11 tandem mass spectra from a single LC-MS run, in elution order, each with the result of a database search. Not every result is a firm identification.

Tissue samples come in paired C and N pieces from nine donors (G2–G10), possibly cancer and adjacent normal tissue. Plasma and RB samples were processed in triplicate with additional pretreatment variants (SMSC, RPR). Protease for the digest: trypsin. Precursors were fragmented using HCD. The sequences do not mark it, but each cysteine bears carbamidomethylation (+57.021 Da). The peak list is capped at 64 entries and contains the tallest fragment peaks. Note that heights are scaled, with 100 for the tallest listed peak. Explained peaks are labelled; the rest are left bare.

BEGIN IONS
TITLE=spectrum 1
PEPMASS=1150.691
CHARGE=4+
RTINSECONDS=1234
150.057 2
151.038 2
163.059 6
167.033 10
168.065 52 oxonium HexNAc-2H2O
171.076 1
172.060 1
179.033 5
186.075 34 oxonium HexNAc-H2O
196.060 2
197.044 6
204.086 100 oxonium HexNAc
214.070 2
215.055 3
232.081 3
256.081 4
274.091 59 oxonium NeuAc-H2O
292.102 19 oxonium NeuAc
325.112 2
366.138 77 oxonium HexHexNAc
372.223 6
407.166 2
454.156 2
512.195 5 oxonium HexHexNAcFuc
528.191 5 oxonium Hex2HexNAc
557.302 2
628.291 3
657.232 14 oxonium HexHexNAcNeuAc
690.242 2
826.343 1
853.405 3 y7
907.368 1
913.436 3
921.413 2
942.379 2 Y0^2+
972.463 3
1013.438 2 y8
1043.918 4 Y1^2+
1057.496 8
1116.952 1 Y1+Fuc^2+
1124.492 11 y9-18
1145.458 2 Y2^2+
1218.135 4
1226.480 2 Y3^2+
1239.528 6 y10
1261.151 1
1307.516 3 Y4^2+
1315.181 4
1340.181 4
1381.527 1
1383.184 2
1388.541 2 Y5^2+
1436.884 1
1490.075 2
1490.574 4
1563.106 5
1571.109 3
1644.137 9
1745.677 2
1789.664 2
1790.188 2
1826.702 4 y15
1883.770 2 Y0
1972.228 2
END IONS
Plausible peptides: {"GPN(HexNAc5Hex6Fuc1NeuAc2)CSEPECPGNCHLR": "90%"}

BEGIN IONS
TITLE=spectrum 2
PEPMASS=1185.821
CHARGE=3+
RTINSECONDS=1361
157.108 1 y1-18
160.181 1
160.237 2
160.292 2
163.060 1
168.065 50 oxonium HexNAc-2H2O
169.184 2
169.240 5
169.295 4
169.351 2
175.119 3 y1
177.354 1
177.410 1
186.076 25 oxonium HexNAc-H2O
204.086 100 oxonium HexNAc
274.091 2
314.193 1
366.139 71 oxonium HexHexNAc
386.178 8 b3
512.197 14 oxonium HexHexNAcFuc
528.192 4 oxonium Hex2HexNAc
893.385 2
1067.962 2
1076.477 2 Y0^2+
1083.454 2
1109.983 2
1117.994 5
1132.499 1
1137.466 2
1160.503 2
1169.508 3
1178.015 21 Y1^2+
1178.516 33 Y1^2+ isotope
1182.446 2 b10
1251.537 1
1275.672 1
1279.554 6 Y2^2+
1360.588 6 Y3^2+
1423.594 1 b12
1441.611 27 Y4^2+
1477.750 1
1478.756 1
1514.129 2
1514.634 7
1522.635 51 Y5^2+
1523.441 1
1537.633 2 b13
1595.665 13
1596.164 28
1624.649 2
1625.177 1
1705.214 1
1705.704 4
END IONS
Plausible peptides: {"RNDAGSYECEIQNPASAN(HexNAc3Hex4Fuc1)R": "90%"}

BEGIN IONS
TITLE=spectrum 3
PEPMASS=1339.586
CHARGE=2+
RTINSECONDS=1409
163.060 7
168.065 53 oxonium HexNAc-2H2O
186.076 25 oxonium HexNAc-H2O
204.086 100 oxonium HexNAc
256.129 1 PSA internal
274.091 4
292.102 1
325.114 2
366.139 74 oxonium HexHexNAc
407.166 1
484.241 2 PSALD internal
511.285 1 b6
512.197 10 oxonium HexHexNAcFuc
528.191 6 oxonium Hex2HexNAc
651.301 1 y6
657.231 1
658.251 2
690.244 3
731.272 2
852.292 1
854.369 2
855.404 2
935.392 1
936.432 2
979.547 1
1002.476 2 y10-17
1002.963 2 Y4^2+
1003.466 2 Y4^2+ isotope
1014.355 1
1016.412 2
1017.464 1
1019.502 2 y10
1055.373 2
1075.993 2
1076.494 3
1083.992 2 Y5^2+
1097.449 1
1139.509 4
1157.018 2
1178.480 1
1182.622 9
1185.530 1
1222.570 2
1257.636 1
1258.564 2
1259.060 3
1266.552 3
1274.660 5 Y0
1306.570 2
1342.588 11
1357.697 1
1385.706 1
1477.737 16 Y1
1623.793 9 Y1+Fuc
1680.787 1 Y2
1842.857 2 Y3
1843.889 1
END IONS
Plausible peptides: {"AAIPSALDTNSSK, glycosylated (about 1404 Da of glycan, composition uncertain)": "90%"}

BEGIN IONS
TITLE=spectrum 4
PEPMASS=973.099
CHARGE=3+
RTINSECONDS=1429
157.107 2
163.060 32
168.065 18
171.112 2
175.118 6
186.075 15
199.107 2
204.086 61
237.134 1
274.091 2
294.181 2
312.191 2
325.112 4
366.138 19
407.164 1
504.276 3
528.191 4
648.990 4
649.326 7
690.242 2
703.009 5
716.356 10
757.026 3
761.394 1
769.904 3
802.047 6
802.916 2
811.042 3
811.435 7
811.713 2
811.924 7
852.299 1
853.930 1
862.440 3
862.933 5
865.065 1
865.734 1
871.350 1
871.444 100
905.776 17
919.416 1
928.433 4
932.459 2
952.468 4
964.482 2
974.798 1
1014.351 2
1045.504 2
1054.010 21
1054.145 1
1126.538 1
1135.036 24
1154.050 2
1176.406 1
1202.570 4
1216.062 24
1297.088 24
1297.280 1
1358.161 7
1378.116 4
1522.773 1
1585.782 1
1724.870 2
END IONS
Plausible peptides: none found

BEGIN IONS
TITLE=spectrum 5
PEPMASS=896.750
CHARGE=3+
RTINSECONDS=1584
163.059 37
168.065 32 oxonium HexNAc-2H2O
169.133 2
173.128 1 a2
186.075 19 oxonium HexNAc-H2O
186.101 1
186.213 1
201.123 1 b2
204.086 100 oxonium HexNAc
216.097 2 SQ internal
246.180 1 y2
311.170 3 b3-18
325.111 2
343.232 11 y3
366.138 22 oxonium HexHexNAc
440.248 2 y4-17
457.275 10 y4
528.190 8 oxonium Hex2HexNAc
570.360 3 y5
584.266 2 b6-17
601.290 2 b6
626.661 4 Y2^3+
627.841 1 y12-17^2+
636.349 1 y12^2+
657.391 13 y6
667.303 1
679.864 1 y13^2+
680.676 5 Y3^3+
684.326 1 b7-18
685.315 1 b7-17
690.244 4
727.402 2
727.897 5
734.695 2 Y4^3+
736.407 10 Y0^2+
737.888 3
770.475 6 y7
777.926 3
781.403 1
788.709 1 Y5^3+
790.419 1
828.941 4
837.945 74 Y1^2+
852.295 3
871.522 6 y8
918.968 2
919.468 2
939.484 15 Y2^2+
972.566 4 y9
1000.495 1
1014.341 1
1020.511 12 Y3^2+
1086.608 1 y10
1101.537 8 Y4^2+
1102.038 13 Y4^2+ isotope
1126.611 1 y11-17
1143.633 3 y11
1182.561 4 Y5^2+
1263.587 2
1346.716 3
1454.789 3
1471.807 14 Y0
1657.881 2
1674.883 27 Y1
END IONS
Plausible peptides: {"LSQGN(HexNAc2Hex5)TTLSINPVK": "90%"}

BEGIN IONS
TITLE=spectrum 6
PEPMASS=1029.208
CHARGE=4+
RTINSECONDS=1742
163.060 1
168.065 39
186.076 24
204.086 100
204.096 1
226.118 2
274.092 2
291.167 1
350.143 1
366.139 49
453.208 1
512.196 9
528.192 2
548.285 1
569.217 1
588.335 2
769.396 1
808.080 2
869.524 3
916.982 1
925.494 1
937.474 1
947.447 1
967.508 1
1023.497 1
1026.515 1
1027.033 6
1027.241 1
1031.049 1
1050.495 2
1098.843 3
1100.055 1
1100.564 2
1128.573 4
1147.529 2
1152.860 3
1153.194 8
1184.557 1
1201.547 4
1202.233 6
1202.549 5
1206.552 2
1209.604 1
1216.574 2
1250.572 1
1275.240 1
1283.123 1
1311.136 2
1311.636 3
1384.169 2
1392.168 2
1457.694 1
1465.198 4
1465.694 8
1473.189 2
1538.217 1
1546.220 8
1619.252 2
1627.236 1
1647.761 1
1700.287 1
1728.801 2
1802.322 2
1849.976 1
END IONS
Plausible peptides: none found

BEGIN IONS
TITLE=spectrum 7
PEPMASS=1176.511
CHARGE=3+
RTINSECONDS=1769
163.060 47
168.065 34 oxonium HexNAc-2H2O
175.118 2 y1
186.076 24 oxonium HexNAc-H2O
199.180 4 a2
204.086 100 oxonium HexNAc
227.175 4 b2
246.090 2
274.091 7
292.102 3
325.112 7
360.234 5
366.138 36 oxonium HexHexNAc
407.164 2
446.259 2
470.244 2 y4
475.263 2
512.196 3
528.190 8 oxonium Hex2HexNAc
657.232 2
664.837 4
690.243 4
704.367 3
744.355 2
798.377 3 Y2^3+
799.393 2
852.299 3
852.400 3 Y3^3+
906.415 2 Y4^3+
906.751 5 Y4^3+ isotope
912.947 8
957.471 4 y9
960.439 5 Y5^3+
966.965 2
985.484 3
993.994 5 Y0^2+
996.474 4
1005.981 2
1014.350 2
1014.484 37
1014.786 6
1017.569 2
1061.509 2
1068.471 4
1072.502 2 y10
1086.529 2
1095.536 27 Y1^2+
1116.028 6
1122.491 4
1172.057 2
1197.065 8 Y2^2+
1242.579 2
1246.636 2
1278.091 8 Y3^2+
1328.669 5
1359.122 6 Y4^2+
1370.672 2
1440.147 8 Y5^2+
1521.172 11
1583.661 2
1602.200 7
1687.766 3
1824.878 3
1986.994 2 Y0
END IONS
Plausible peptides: {"ILLTCSLNDSATEVTGHR carrying about 1541 Da of N-glycan of unsettled composition": "90%"}

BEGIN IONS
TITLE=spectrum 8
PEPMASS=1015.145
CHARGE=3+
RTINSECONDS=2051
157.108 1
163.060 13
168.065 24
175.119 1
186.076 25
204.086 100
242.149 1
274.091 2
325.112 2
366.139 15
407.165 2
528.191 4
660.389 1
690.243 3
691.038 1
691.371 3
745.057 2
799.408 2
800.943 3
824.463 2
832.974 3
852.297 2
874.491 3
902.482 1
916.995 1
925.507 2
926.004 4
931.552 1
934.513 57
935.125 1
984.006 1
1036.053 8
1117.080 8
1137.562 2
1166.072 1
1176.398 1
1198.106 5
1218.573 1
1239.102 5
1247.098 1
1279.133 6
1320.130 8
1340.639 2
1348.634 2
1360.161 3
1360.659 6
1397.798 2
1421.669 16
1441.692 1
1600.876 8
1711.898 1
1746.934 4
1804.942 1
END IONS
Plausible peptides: unassigned

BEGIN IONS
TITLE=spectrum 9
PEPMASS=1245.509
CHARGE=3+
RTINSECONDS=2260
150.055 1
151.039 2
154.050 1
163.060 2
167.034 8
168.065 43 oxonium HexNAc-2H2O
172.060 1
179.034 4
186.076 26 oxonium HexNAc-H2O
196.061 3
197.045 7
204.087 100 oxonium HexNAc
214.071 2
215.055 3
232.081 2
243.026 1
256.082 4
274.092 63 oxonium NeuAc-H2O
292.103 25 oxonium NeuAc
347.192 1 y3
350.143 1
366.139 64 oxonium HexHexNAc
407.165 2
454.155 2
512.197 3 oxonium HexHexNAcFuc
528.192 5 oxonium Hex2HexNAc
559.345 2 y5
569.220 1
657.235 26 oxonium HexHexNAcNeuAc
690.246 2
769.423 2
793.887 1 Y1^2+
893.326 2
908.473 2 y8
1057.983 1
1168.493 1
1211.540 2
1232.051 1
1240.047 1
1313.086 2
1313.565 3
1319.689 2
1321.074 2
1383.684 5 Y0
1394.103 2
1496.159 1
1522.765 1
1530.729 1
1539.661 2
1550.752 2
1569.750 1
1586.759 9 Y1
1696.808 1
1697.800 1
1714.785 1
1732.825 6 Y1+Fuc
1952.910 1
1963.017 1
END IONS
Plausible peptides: {"N(HexNAc4Hex5Fuc1NeuAc2)M(ox)TLFSDLVAEK": "90%"}

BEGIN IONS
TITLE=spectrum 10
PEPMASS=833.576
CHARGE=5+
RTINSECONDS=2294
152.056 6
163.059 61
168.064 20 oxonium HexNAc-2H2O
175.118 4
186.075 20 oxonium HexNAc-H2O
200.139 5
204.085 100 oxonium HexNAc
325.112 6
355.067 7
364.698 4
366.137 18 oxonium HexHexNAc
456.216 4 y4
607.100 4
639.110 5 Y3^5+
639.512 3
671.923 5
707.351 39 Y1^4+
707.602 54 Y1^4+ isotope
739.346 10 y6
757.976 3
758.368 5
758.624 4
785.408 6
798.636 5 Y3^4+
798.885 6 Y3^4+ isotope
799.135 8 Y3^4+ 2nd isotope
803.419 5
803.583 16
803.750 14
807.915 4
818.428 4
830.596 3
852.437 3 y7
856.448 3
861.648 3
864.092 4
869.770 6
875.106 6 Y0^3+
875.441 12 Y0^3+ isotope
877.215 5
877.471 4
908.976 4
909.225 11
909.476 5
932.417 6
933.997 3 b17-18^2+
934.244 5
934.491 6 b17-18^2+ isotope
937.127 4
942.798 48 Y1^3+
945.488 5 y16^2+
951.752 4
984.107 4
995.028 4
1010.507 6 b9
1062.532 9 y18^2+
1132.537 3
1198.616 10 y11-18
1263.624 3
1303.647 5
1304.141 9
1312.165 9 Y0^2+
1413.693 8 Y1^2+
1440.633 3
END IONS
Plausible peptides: {"NN(HexNAc2Hex7)GTLYAYIFLHHAGVLPWHDGK": "90%"}

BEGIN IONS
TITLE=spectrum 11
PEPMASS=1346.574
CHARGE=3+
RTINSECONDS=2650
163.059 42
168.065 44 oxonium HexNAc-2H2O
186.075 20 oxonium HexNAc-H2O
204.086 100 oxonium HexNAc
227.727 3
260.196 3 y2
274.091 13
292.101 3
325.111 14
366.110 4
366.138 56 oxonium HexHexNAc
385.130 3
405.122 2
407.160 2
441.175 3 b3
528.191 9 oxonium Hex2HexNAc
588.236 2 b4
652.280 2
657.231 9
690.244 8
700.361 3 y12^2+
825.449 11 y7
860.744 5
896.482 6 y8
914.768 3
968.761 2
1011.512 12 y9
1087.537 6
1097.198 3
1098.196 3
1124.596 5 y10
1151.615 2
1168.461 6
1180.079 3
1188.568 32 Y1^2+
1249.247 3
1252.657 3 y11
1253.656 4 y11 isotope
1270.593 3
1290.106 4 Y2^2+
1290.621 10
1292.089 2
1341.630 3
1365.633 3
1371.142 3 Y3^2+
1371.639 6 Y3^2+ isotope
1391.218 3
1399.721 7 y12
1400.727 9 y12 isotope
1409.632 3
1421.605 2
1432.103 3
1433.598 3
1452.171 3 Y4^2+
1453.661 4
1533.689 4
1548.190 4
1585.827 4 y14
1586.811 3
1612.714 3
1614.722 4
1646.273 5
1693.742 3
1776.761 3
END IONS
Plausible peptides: {"YYNFSVFQIDAPSFAYLK, glycosylated (about 1865 Da of glycan, composition uncertain)": "90%"}